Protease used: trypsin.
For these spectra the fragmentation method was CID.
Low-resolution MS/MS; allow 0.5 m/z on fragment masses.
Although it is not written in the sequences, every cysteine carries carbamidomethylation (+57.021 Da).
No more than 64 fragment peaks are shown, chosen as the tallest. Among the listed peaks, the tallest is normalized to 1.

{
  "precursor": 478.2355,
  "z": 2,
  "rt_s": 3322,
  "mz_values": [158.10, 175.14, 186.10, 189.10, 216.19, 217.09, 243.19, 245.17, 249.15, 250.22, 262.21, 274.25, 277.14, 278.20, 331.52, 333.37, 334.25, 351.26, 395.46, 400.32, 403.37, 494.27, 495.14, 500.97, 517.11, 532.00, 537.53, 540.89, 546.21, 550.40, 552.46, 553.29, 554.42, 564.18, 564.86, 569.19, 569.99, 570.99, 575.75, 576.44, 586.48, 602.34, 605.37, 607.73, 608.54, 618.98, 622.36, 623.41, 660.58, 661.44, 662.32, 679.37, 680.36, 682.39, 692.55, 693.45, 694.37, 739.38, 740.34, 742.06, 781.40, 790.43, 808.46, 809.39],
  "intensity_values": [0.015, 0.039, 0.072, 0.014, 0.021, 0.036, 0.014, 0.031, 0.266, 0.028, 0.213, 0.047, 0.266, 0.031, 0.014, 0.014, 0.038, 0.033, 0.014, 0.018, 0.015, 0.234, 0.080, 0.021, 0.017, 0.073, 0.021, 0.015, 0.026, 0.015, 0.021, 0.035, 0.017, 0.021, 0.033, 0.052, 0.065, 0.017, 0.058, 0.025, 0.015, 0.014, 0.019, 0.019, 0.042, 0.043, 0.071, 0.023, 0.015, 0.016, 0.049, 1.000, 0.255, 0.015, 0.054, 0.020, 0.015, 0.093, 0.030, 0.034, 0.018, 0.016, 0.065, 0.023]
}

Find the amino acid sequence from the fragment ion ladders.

With a charge of 2+, the precursor at m/z 478.2355 amounts to 954.456 Da as a neutral molecule.

Stepping through the y ions from the C-terminus, beginning from water plus a proton (19.018):
y1 175.14: +156.12 = R
y2 274.25: +99.11 = V
y4 494.27: +220.02 = a gap (could be G + Y, in either order)
y5 622.36: +128.09 = K/Q
y6 679.37: +57.01 = G
y7 808.46: +129.09 = E
How far from the last y ion to MH+? 147.00 = F

The b series is read from the N-terminus and starts from a proton (1.007):
b2 277.14: +276.13 = a gap (could be E + F, or E + M(+15.99), or L/I + Y, in either order)
b3 334.25: +57.11 = G

Together the steps give FEG(K/Q)<gap 220.02>VR, with each open stretch written as its mass.

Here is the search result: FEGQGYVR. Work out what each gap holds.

GY weighs 220.085, for the gap of 220.02.
Calculated mass 954.456 Da; observed 954.456 Da.

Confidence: high, 99%
Identified fragments: y1 = 175.14 | a2 = 249.15 | y2 = 274.25 | b2 = 277.14 | b3 = 334.25 | y4 = 494.27 | y4 13C = 495.14 | y5 = 622.36 | y5 13C = 623.41 | y6-NH3 = 662.32 | y6 = 679.37 | y6 13C = 680.36 | y7 = 808.46 | y7 13C = 809.39